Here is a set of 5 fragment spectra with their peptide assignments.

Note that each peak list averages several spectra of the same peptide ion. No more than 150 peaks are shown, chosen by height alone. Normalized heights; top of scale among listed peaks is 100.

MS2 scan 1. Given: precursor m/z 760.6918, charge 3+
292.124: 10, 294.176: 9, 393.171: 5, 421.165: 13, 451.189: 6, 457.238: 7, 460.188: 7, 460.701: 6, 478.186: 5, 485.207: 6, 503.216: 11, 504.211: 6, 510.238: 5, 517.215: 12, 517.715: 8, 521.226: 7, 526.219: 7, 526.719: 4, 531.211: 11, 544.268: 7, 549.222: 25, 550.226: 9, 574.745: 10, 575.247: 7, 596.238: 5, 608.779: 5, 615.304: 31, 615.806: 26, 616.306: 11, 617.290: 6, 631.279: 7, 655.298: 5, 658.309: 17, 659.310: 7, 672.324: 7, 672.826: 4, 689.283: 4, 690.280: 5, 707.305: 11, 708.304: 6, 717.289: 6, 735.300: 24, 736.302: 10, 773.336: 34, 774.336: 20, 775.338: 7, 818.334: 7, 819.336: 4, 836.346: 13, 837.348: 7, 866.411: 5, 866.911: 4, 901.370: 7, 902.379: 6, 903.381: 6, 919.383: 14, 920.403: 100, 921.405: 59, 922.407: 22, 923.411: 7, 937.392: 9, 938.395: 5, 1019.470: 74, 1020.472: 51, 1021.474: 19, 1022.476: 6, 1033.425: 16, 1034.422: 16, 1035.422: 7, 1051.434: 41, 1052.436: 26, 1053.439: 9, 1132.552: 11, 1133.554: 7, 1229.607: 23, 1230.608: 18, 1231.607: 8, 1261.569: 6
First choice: SGFEGAWTTNPLVFDNSYFK
ID confidence: 99%
Intensity explained: 89% | Bonds covered: 16 of 19
Fragment ions: 920.403 y7; 1019.470 y8; 921.405 y7 isotope; 1020.472 y8 isotope; 1051.434 b10; 773.336 y6; 615.304 y10++; 1052.436 b10 isotope; 615.806 y10++ isotope; 549.222 b6; 735.300 b7; 1229.607 y10; 922.407 y7 2nd isotope; 774.336 y6 isotope; 1021.474 y8 2nd isotope; 1230.608 y10 isotope; 658.309 y5; 1033.425 b10-H2O; 1034.422 b10-H2O isotope; 919.383 b9-H2O; 836.346 b8; 421.165 b4; 707.305 a7; 1132.552 y9; 616.306 y10++ 2nd isotope; 531.211 b6-H2O; 503.216 int. WTTN; 292.124 b3; 736.302 b7 isotope; 1053.439 b10 2nd isotope; 294.176 y2; 550.226 b6 isotope; 937.392 b9; 1231.607 y10 2nd isotope; 818.334 b8-H2O; 457.238 y3; 659.310 y5 isotope; 544.268 y4; 521.226 a6; 837.348 b8 isotope; 1133.554 y9 isotope; 672.324 y11++; 1035.422 b10-H2O 2nd isotope; 775.338 y6 2nd isotope; 923.411 y7 3rd isotope; 708.304 a7 isotope; 1022.476 y8 3rd isotope; 504.211 int. WTTN isotope; 717.289 b7-H2O; 1261.569 b12; 460.701 y7++; 393.171 a4; 938.395 b9 isotope; 478.186 b5; 510.238 y8++; 866.411 y14++; 672.826 y11++ isotope; 866.911 y14++ isotope; 819.336 b8-H2O isotope

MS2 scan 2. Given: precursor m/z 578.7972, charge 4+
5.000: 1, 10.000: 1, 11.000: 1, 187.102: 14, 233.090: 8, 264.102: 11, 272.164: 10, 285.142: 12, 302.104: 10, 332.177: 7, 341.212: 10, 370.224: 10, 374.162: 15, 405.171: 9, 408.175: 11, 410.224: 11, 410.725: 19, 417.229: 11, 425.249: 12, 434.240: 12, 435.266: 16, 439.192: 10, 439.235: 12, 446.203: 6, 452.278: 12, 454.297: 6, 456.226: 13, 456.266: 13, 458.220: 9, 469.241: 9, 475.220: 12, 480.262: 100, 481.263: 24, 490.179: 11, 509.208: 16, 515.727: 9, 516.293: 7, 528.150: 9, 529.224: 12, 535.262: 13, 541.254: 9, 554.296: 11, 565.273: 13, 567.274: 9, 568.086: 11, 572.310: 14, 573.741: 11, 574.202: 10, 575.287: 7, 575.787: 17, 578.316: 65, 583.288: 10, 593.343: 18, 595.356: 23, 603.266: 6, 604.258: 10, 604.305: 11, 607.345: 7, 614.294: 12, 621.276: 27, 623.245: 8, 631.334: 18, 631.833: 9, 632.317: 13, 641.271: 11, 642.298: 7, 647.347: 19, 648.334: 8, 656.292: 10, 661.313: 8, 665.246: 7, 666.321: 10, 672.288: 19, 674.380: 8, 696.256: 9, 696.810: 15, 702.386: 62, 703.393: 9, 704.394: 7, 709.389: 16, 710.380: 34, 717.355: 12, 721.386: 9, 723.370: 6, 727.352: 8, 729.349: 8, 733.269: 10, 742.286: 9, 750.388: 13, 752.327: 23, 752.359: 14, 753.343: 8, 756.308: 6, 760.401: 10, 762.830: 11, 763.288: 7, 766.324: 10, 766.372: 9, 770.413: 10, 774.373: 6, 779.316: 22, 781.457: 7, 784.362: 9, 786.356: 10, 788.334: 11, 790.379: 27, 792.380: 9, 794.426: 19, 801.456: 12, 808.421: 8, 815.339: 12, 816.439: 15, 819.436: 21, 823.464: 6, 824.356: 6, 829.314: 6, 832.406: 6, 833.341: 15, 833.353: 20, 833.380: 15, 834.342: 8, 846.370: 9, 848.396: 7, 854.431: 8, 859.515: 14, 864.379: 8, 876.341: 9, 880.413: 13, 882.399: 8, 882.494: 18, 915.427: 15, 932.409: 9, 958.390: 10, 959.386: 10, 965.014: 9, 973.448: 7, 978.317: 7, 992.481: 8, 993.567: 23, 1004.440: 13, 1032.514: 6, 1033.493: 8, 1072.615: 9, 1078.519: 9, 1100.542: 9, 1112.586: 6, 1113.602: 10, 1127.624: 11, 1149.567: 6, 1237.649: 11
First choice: QYFLDNVVALASGDPEIPHAR
ID confidence: 90%
Intensity explained: 13% | Bonds covered: 7 of 20
Fragment ions: 480.262 y4; 481.263 y4 isotope; 819.436 y7; 593.343 y5; 880.413 b7; 410.224 y7++; 439.192 b3; 469.241 y18++++; 1078.519 y10; 1033.493 b9-NH3; 575.287 y11++; 1149.567 y11; 1032.514 b9-H2O

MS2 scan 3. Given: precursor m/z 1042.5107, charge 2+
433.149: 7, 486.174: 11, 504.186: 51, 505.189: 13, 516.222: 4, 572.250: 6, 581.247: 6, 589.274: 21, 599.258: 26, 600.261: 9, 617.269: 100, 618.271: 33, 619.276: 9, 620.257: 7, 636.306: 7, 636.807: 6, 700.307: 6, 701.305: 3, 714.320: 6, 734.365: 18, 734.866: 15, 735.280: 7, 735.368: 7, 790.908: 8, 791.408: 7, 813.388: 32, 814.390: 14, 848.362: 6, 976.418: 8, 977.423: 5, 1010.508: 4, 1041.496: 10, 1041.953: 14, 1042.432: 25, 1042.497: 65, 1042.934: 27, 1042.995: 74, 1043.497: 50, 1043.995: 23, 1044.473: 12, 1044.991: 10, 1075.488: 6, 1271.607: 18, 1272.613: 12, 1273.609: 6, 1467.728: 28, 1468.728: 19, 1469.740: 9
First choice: TSDEAIPVPVVQIDQDSDR
ID confidence: 99%
Intensity explained: 85% | Bonds covered: 10 of 18
Fragment ions: 617.269 b6; 1042.995 precursor++ isotope; 1042.497 precursor++; 504.186 b5; 1043.497 precursor++ 2nd isotope; 618.271 b6 isotope; 813.388 b8; 1467.728 y13; 599.258 b6-H2O; 1043.995 precursor++ 3rd isotope; 589.274 a6; 1468.728 y13 isotope; 734.365 y13++; 1271.607 y11; 734.866 y13++ isotope; 814.390 b8 isotope; 505.189 b5 isotope; 1272.613 y11 isotope; 486.174 b5-H2O; 600.261 b6-H2O isotope; 619.276 b6 2nd isotope; 1469.740 y13 2nd isotope; 976.418 y8; 790.908 y14++; 636.306 y11++; 735.280 y6; 433.149 b4; 791.408 y14++ isotope; 735.368 y13++ 2nd isotope; 620.257 y5; 1075.488 y9; 714.320 b7; 848.362 y7; 636.807 y11++ isotope; 1273.609 y11 2nd isotope; 977.423 y8 isotope

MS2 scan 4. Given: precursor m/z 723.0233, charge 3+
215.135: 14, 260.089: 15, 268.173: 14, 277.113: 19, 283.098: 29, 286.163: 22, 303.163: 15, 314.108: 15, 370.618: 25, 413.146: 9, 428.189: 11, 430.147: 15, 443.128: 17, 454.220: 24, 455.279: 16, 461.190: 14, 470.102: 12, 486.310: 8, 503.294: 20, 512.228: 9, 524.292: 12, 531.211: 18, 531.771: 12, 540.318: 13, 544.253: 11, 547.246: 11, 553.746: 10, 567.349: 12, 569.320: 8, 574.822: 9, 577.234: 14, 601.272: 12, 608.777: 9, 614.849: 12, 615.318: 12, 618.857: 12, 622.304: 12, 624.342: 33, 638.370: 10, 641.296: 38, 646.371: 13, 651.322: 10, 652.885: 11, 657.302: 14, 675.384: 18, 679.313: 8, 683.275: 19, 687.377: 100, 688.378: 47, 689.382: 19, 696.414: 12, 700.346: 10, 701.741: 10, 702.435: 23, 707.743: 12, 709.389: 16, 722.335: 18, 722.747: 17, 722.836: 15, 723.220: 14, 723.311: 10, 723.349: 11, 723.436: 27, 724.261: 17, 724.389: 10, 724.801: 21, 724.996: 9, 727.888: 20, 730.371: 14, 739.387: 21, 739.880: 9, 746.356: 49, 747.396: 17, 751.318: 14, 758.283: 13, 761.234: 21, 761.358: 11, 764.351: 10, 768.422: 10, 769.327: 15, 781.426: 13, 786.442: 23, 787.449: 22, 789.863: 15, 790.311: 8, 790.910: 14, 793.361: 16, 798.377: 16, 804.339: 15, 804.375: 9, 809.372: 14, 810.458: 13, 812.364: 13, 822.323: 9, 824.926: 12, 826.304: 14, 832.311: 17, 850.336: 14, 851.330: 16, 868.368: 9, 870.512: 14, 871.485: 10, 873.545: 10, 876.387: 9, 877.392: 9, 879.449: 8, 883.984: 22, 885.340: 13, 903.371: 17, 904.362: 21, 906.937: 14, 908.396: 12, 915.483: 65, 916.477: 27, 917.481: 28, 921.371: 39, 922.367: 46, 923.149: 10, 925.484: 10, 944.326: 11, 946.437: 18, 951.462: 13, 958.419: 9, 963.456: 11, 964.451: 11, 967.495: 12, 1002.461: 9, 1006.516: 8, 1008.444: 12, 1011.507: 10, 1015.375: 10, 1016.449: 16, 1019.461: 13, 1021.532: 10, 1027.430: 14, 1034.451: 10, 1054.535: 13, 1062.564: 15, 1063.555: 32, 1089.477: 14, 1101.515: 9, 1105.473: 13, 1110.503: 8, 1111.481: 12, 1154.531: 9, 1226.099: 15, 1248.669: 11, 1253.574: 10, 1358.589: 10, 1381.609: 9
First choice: SADSSSTDVALAFEVPSGWLK
ID confidence: 90%
Intensity explained: 22% | Bonds covered: 8 of 20
Fragment ions: 687.377 y6; 915.483 y8; 688.378 y6 isotope; 921.371 b10; 917.481 y8 2nd isotope; 916.477 y8 isotope; 786.442 y7; 787.449 y7 isotope; 503.294 y4; 689.382 y6 2nd isotope; 903.371 b10-H2O; 1016.449 b11-H2O; 1062.564 y9; 430.147 b5-H2O; 850.336 b9; 531.771 y9++; 615.318 y11-NH3++; 428.189 int. PSGW; 1034.451 b11; 768.422 y7-H2O; 1381.609 b14

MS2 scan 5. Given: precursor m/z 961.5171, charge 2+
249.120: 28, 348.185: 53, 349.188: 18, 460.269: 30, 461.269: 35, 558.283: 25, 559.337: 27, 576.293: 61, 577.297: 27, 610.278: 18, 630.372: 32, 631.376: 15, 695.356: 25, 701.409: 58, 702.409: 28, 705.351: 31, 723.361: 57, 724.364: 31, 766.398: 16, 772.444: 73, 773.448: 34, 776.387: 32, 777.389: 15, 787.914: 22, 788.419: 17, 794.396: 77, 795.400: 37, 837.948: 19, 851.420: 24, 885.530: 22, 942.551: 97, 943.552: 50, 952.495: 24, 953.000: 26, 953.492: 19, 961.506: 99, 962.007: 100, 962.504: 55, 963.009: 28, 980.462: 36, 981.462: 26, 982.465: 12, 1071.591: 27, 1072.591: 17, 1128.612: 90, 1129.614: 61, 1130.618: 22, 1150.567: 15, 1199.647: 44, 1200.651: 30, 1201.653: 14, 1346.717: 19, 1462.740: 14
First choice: TFVLDFAGEGLAAAVEALK
ID confidence: 99%
Intensity explained: 97% | Bonds covered: 14 of 18
Fragment ions: 962.007 precursor++ isotope; 961.506 precursor++; 942.551 y10; 1128.612 y12; 794.396 b7; 772.444 y8; 576.293 b5; 1129.614 y12 isotope; 701.409 y7; 723.361 b6; 962.504 precursor++ 2nd isotope; 348.185 b3; 943.552 y10 isotope; 1199.647 y13; 795.400 b7 isotope; 980.462 b9; 461.269 b4; 773.448 y8 isotope; 630.372 y6; 776.387 b7-H2O; 705.351 b6-H2O; 724.364 b6 isotope; 460.269 y4; 1200.651 y13 isotope; 963.009 precursor++ 3rd isotope; 702.409 y7 isotope; 249.120 b2; 559.337 y5; 1071.591 y11; 577.297 b5 isotope; 981.462 b9 isotope; 953.000 precursor-H2O++ isotope; 558.283 b5-H2O; 851.420 b8; 952.495 precursor-H2O++; 787.914 y16++; 885.530 y9; 1130.618 y12 2nd isotope; 953.492 precursor-H2O++ 2nd isotope; 1346.717 y14; 349.188 b3 isotope; 1072.591 y11 isotope; 788.419 y16++ isotope; 766.398 a7; 1150.567 b11; 777.389 b7-H2O isotope; 631.376 y6 isotope; 1201.653 y13 2nd isotope; 1462.740 b15; 982.465 b9 2nd isotope

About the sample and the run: The sample was sourced from Zea mays. Ion dissociation was performed by CID.